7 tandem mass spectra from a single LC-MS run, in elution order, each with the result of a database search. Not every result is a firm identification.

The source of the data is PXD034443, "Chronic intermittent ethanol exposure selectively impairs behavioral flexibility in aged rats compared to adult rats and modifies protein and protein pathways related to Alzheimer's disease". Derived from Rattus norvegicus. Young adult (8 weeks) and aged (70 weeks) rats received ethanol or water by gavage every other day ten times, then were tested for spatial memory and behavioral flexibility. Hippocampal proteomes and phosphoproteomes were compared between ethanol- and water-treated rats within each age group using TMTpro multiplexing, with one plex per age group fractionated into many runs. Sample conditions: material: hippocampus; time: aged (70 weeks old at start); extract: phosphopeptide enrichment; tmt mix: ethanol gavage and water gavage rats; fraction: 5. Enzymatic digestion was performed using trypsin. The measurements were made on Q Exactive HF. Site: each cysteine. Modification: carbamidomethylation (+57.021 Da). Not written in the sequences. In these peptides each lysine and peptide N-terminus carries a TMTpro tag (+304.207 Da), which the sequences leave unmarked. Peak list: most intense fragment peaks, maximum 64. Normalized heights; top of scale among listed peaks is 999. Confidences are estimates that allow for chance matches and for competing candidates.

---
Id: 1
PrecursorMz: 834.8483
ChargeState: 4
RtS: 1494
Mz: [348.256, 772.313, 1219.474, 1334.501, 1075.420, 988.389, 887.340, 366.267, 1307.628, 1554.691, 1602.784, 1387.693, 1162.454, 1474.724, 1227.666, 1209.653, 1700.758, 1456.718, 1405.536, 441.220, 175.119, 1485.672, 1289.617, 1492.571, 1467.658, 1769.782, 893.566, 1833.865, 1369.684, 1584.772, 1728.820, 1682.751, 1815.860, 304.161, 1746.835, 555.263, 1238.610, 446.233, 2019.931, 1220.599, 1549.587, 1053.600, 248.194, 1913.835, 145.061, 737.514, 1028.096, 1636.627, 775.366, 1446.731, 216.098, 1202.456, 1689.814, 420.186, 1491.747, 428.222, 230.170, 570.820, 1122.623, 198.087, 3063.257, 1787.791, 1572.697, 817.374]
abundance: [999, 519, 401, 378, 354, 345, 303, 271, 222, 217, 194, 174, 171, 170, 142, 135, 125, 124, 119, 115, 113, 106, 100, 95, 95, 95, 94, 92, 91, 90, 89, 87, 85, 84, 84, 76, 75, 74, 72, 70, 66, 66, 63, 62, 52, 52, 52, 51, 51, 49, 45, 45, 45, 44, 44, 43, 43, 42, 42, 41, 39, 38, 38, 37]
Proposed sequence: KS(ph)SCSSCSQSGSADGSSTN(deam)GCNHER
Confidence in the match: probable, 90%
Other possibilities: nothing close
Ions assigned: 175.119 -> y1 | 304.161 -> y2 | 441.220 -> y3 | 555.263 -> y4 | 772.313 -> y6 | 887.340 -> y7 | 988.389 -> y8 | 1075.420 -> y9 | 1162.454 -> y10 | 1219.474 -> y11 | 1334.501 -> y12 | 1405.536 -> y13 | 1492.571 -> y14 | 1549.587 -> y15 | 1636.627 -> y16 | 737.514 -> b1 | 1238.610 -> b5 | 1485.672 -> b7 | 1572.697 -> b8 | 1700.758 -> b9 | 1787.791 -> b10 | 1202.456 -> y11-NH3 | 893.566 -> b3-H3PO4 | 1053.600 -> b4-H3PO4 | 1220.599 -> b5-H2O | 570.820 -> b5-H3PO4(2+) | 1227.666 -> b6-H3PO4 | 1307.628 -> b6-H2O | 1387.693 -> b7-H3PO4 | 1467.658 -> b7-H2O | 1474.724 -> b8-H3PO4 | 1554.691 -> b8-H2O | 1602.784 -> b9-H3PO4 | 1682.751 -> b9-H2O | 1689.814 -> b10-H3PO4 | 1769.782 -> b10-H2O | 1746.835 -> b11-H3PO4 | 1833.865 -> b12-H3PO4 | 1913.835 -> b12-H2O | 2019.931 -> b14-H3PO4 | 145.061 -> int. SG | 198.087 -> int. SQ-H2O | 216.098 -> int. SQ

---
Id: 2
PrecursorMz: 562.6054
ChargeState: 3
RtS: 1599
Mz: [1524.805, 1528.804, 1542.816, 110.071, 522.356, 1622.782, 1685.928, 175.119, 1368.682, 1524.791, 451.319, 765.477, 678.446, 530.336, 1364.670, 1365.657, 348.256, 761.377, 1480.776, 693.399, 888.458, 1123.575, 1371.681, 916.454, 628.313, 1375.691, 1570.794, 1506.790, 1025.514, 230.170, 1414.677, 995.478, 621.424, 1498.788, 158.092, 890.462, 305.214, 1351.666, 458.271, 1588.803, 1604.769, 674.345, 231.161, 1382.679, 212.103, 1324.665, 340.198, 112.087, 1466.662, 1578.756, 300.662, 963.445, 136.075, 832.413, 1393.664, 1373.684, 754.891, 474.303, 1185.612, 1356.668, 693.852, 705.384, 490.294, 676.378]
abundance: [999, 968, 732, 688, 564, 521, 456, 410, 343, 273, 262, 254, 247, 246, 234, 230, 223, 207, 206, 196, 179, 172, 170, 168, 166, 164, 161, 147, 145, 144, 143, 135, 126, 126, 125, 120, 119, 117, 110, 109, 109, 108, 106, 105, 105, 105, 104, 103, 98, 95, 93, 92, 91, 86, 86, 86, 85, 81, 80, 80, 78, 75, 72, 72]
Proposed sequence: GQTNNAASASASNST isolated at M+1
Confidence in the match: outside chance, 25%
Other possibilities: TGTGSMREEEER (outside chance, 5%)
Ions assigned (best match): 490.294 -> b2 | 705.384 -> b4 | 890.462 -> b6 | 1364.670 -> b12 | 305.214 -> cleaved tag

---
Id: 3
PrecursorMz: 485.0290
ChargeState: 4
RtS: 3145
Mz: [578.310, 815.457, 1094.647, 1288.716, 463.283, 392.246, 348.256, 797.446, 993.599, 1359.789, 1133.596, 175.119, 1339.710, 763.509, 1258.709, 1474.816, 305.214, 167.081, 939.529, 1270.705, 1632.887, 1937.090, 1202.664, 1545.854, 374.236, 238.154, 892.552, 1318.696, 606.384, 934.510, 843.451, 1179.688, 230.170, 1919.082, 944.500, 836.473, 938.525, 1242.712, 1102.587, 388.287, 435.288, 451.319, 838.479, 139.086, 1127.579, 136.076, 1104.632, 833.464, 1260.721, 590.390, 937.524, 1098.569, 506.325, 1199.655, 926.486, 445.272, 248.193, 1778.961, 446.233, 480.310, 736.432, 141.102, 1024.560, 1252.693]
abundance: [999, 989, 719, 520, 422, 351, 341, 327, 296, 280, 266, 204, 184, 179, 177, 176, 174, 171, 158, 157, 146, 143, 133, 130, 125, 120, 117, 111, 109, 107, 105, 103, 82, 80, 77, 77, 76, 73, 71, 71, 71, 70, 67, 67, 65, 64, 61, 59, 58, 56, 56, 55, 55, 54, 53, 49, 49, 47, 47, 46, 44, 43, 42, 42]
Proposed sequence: SADVS(-h2o)PTTEGVKR
Confidence in the match: favoured, 80%
Other possibilities: SADVSPT(-h2o)TEGVKR (outside chance, 5%)
Ions assigned (best match): 175.119 -> y1 | 763.509 -> y4 | 892.552 -> y5 | 993.599 -> y6 | 1094.647 -> y7 | 1260.721 -> y9 | 1359.789 -> y10 | 1474.816 -> y11 | 1545.854 -> y12 | 392.246 -> b1 | 463.283 -> b2 | 578.310 -> b3 | 843.451 -> b6 | 944.500 -> b7 | 590.390 -> y2-NH3 | 1242.712 -> y9-H2O | 445.272 -> b2-H2O | 926.486 -> b7-H2O | 435.288 -> a2 | 815.457 -> a6 | 1937.090 -> parent | 139.086 -> int. S(-h2o)P-CO | 167.081 -> int. S(-h2o)P | 305.214 -> cleaved tag

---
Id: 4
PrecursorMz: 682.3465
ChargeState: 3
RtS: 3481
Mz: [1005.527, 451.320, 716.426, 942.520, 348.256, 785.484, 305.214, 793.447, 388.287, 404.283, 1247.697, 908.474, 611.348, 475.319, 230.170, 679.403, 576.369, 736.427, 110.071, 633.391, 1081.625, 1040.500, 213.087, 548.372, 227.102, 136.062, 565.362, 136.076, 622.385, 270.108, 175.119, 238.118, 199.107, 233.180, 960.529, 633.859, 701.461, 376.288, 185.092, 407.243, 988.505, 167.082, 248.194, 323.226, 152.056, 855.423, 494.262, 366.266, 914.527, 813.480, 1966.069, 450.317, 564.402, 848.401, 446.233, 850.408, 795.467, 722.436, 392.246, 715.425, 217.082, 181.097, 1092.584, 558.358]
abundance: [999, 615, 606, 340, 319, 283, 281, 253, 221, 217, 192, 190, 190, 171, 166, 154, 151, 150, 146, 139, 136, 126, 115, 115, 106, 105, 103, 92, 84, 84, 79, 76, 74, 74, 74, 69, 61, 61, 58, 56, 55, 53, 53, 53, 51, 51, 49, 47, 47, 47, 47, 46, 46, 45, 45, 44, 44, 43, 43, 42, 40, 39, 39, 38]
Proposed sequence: VATGT(ph)PEPN(deam)GGGGNK
Confidence in the match: probable, 90%
Other possibilities: nothing close
Ions assigned: 451.320 -> y1 | 565.362 -> y2 | 622.385 -> y3 | 679.403 -> y4 | 736.427 -> y5 | 793.447 -> y6 | 908.474 -> y7 | 1005.527 -> y8 | 404.283 -> b1 | 475.319 -> b2 | 576.369 -> b3 | 633.391 -> b4 | 1040.500 -> b7 | 988.505 -> y8-NH3 | 558.358 -> b3-H2O | 716.426 -> b5-H3PO4 | 813.480 -> b6-H3PO4 | 942.520 -> b7-H3PO4 | 376.288 -> a1 | 548.372 -> a3 | 185.092 -> int. PN(deam)-CO | 199.107 -> int. PE-CO | 213.087 -> int. PN(deam) | 227.102 -> int. PE | 270.108 -> int. PN(deam)G | 305.214 -> cleaved tag

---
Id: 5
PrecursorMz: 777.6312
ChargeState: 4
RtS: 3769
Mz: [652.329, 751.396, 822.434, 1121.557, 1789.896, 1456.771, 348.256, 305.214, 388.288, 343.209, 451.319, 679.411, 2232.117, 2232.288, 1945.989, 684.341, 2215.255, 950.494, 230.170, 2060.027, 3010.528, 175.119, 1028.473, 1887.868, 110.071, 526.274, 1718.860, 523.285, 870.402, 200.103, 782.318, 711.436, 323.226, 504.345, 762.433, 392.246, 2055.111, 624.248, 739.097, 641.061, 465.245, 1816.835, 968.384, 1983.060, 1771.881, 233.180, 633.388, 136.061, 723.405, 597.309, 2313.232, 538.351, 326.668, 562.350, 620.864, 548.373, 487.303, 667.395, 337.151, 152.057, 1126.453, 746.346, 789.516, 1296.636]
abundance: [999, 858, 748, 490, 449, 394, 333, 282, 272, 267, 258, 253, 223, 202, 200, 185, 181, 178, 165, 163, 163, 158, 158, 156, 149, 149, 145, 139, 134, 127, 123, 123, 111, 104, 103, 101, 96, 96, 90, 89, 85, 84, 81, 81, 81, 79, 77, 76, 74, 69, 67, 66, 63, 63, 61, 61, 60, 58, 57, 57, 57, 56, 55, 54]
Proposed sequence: SMEVAQNGVAKEEGTGESAGGS(ph)PAR
Confidence in the match: secure, 99%
Other possibilities: nothing close
Ions assigned: 175.119 -> y1 | 343.209 -> y3 | 624.248 -> y6 | 782.318 -> y8 | 968.384 -> y10 | 1126.453 -> y12 | 1816.835 -> y15 | 1887.868 -> y16 | 392.246 -> b1 | 523.285 -> b2 | 652.329 -> b3 | 751.396 -> b4 | 822.434 -> b5 | 950.494 -> b6 | 1121.557 -> b8 | 526.274 -> y6-H3PO4 | 597.309 -> y7-H3PO4 | 684.341 -> y8-H3PO4 | 870.402 -> y10-H3PO4 | 1028.473 -> y12-H3PO4 | 1718.860 -> y15-H3PO4 | 1789.896 -> y16-H3PO4 | 1945.989 -> y18-H3PO4 | 2060.027 -> y19-H3PO4 | 723.405 -> a4 | 200.103 -> int. AQ | 504.345 -> int. AK | 562.350 -> int. KE | 633.388 -> int. AKE | 762.433 -> int. AKEE | 305.214 -> cleaved tag

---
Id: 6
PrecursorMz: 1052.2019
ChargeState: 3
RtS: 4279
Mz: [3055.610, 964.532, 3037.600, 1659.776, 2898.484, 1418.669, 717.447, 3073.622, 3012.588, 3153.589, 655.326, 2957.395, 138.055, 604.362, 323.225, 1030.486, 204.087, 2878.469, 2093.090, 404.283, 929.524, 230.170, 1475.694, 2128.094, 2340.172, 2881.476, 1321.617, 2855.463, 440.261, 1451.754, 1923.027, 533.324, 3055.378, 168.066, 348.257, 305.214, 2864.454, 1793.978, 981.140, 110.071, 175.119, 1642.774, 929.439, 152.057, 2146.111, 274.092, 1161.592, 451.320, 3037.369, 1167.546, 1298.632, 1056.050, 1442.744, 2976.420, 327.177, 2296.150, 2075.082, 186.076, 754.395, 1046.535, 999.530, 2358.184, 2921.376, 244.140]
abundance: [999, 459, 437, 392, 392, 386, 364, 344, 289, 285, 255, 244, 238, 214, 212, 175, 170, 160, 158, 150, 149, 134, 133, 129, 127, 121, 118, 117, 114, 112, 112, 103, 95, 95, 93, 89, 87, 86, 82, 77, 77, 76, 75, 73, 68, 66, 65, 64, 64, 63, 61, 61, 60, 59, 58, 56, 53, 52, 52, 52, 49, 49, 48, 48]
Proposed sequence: VEAIPN(deam)S(ph)KSEEETSPLVTHQNR
Confidence in the match: probable, 90%
Other possibilities: nothing close
Ions assigned: 175.119 -> y1 | 655.326 -> y5 | 754.395 -> y6 | 964.532 -> y8 | 404.283 -> b1 | 533.324 -> b2 | 604.362 -> b3 | 717.447 -> b4 | 929.524 -> b6 | 2128.094 -> y16-H3PO4 | 2340.172 -> y18-H3PO4 | 2093.090 -> b14-H3PO4 | 1046.535 -> parent-NH3(3+) | 110.071 -> imm H | 305.214 -> cleaved tag

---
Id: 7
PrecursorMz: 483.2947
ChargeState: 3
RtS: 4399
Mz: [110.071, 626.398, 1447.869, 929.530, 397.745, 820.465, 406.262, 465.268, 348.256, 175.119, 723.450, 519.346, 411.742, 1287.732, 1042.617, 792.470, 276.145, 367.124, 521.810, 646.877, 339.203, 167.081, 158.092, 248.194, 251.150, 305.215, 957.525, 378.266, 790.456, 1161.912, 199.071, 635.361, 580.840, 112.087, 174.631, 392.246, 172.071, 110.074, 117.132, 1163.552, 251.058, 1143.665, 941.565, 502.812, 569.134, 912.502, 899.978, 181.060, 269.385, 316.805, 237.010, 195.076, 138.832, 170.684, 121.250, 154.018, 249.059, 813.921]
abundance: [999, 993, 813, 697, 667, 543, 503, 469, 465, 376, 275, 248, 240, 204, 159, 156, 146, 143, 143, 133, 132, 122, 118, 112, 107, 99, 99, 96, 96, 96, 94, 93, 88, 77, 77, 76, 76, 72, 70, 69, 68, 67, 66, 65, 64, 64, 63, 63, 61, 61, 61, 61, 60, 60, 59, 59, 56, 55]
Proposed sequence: TLHS(-h2o)PPLQLR
Confidence in the match: probable, 90%
Other possibilities: nothing close
Ions assigned: 175.119 -> y1 | 626.398 -> y5 | 723.450 -> y6 | 792.470 -> y7 | 929.530 -> y8 | 465.268 -> y8(2+) | 1042.617 -> y9 | 521.810 -> y9(2+) | 406.262 -> b1 | 519.346 -> b2 | 411.742 -> b5(2+) | 580.840 -> b8(2+) | 158.092 -> y1-NH3 | 912.502 -> y8-NH3 | 378.266 -> a1 | 1447.869 -> parent | 167.081 -> int. S(-h2o)P | 251.150 -> int. LH | 339.203 -> int. PLQ | 110.071 -> imm H | 112.087 -> imm R-NH3 | 305.215 -> cleaved tag